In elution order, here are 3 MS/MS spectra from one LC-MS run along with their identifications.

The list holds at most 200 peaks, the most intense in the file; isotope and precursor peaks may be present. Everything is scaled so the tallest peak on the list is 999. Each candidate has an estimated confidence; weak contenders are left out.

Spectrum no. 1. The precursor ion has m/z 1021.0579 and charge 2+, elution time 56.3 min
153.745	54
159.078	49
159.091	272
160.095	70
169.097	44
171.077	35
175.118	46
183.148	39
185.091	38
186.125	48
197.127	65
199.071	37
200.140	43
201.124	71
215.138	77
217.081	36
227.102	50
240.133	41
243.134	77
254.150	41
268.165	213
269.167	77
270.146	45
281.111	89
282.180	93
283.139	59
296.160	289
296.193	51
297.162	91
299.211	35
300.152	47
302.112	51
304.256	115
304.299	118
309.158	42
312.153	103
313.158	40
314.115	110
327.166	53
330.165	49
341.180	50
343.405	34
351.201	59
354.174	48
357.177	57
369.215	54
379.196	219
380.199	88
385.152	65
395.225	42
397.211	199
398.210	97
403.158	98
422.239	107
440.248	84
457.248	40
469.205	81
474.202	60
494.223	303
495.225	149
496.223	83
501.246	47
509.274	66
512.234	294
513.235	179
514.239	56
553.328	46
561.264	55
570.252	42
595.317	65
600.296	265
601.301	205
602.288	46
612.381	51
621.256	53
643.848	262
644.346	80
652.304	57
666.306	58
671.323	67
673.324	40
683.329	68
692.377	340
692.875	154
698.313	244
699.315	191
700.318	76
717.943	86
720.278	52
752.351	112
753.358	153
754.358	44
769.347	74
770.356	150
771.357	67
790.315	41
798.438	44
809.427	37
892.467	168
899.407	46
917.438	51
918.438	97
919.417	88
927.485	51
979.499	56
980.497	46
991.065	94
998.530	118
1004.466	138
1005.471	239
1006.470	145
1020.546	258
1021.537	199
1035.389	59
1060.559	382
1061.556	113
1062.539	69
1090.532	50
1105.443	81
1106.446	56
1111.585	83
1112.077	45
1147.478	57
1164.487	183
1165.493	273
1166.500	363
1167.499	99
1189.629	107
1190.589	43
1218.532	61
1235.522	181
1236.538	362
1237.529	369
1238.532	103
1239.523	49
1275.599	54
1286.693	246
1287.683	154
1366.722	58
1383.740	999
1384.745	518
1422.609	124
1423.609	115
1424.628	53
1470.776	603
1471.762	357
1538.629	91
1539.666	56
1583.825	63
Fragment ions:
mz,ion
1383.740,y12
1470.776,y13
1384.745,y12 iso1
692.377,y12^2
643.848,y11^2
1286.693,y11
379.196,internal SPPP
892.467,y7
692.875,y12^2 iso1
1189.629,y10
282.180,b3-18
380.199,internal SPPP iso1
440.248,b5-18
644.346,y11^2 iso1
201.124,b2
595.317,y10^2
1366.722,y12-17
979.499,y8
553.328,b6-18
980.497,y8 iso1
175.118,y1
395.225,internal ISPP
Candidate: LSVASISPPPLSPLC[Carbamidomethyl]LFSR
Match probability: 90%
Runners-up: n/a
Share of listed intensity explained: 25%; Protein: Fms-interacting protein (TGGT1_229750, S7V2J9)

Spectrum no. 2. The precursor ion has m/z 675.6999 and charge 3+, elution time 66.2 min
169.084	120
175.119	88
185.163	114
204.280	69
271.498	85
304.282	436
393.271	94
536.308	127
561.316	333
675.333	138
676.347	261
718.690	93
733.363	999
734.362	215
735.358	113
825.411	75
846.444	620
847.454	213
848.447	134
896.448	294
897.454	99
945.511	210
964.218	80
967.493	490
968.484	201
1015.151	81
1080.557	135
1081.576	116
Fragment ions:
mz,ion
733.363,y6
846.444,y7
967.493,b10
561.316,y4
896.448,b9
734.362,y6 iso1
847.454,y7 iso1
945.511,y8
1080.557,b11
897.454,b9 iso1
175.119,y1
825.411,b8
Candidate: APPLVESMAALVIGDLC[Carbamidomethyl]LR
Match probability: 90%
Runners-up: n/a
Share of listed intensity explained: 63%; Protein: Chorismate synthase (AROC, O02607)

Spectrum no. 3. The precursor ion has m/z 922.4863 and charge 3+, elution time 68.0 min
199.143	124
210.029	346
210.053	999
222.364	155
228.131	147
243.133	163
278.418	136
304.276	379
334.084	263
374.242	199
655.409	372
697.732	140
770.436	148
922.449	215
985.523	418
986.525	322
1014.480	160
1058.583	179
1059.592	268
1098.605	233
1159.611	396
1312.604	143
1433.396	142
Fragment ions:
mz,ion
985.523,y9
655.409,y6
986.525,y9 iso1
1098.605,y10
374.242,y3
770.436,y7
1312.604,b12
199.143,b2
Candidate: VVDPDETSLQDLLELLSQDPALNLK
Match probability: 90%
Runners-up: n/a
Share of listed intensity explained: 32%; Protein: NEDD8-activating enzyme E1 catalytic subunit (TGGT1_264880, S7UFR9)

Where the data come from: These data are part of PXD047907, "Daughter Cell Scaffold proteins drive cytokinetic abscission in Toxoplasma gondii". Sample origin: Toxoplasma gondii GT1. Experimental condition: material: tachyzoites. Digestion of the proteins employed trypsin. MS instrument: Q Exactive.